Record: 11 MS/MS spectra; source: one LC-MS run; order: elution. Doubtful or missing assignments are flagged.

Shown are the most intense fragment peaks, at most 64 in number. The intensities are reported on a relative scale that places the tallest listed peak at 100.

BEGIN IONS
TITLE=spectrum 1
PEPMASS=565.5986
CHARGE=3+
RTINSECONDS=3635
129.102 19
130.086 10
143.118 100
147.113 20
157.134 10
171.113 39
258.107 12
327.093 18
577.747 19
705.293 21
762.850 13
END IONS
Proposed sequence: AVEQLHEEQEHSMK
ID confidence: about even, 60%
Other contenders: none found
Fragment ions:
  129.102 y1-H2O
  130.086 y1-NH3
  143.118 a2
  147.113 y1
  171.113 b2
  258.107 internal EQ
  577.747 y9²⁺
  762.850 y12²⁺

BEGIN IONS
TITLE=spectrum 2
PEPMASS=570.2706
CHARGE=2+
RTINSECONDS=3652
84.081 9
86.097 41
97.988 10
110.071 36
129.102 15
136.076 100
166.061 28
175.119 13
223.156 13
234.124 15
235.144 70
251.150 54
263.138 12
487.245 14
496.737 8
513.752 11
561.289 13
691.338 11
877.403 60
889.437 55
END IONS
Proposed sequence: YVGESESNVR
ID confidence: more likely than not, 70%
Other contenders: none found
Fragment ions:
  136.076 immonium Y
  175.119 y1
  235.144 a2
  263.138 b2
  691.338 y6
  877.403 y8

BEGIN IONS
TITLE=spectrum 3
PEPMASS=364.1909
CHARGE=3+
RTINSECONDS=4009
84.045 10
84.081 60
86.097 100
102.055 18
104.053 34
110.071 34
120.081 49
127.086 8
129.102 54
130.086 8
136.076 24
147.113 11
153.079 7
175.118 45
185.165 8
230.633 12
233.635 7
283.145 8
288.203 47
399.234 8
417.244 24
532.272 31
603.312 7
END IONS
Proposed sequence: MKEVADELR
ID confidence: highly likely, 95%
Other contenders: none found
Fragment ions:
  84.045 immonium E-H2O
  84.081 immonium K-NH3
  86.097 immonium L/I
  102.055 immonium E
  104.053 immonium M
  175.118 y1
  288.203 y2
  399.234 y3-H2O
  417.244 y3
  532.272 y4
  603.312 y5

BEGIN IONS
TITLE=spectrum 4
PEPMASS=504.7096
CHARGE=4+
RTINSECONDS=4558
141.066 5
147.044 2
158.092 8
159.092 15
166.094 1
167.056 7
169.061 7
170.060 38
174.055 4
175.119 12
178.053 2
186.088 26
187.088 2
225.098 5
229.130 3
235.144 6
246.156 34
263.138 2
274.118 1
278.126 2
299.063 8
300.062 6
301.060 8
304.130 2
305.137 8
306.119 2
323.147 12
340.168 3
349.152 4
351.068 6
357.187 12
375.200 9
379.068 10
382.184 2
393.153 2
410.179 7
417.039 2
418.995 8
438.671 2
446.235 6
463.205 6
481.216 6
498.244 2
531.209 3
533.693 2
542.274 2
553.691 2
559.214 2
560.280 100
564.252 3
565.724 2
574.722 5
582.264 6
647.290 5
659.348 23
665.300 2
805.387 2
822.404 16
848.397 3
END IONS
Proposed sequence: unknown

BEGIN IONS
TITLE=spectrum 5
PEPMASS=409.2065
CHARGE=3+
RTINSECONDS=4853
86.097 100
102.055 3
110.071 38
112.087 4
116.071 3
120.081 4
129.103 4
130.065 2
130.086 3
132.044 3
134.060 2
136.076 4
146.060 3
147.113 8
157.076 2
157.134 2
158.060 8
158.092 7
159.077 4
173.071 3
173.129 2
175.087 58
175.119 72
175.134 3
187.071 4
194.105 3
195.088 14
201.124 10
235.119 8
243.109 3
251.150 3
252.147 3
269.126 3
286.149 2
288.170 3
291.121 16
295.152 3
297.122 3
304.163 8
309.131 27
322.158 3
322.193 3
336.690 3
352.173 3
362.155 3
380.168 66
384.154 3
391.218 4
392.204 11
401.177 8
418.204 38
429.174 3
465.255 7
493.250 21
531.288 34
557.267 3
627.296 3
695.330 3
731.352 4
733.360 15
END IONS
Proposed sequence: none found

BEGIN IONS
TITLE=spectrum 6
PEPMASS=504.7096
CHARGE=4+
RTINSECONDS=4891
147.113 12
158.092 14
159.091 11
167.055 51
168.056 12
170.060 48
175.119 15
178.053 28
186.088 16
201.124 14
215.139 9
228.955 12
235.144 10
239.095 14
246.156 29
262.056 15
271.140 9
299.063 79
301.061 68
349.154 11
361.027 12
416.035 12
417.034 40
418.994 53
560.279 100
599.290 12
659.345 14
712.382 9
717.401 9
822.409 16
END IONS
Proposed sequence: no reliable match

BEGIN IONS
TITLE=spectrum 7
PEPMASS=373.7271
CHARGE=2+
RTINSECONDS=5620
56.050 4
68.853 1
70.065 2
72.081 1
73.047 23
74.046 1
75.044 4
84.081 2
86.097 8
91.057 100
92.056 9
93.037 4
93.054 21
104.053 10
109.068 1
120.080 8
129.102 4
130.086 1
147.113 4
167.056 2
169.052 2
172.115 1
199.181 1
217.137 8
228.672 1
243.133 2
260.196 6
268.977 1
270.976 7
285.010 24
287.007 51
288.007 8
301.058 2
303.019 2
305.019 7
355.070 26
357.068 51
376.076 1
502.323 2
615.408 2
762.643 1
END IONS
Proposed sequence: no confident match

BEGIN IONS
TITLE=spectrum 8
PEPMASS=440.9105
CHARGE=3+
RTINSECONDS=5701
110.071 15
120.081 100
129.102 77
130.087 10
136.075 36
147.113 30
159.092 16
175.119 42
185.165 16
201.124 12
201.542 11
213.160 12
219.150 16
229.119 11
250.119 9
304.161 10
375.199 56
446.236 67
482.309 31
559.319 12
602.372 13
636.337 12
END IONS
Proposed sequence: YKELLDLAAER
ID confidence: highly likely, 95%
Other contenders: none found
Fragment ions:
  136.075 immonium Y
  175.119 y1
  304.161 y2
  375.199 y3
  446.236 y4
  559.319 y5

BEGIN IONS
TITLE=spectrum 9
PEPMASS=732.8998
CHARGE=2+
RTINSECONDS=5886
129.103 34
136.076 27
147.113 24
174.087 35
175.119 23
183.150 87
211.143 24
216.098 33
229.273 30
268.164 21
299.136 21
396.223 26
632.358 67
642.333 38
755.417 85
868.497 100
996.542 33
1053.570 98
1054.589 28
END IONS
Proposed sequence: unidentified

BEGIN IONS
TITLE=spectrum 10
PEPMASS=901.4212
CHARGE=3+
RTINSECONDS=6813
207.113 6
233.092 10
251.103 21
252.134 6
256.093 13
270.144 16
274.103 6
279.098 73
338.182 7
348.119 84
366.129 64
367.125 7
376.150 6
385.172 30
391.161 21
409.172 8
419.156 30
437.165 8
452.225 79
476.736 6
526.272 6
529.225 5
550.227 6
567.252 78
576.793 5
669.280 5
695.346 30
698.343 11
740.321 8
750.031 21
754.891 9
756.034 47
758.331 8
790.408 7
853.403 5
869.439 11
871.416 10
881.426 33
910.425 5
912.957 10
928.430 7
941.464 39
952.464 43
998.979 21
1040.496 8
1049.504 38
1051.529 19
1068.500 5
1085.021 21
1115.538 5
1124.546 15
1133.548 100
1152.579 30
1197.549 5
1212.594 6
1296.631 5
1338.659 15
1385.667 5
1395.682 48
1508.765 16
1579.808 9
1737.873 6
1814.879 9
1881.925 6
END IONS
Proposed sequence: none found

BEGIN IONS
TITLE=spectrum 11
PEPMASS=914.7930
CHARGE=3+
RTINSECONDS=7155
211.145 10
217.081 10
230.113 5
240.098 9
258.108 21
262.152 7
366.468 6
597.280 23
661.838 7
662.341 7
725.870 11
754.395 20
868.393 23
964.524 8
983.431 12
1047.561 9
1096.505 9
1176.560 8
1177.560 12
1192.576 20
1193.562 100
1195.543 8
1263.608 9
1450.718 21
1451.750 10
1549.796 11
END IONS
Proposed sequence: no confident match

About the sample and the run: The specimen is from Caenorhabditis elegans. Recorded for this sample: material: whole animals, neuronal proteins labelled by TurboID; genotype: pan-neuronal pkc-1(A160E) gain of function; pan-neuronal TurboID; time: young adult; extract: streptavidin-enriched proteins, total peptides. The proteins were cleaved with trypsin. How were the spectra acquired? On Q Exactive HF, using HCD.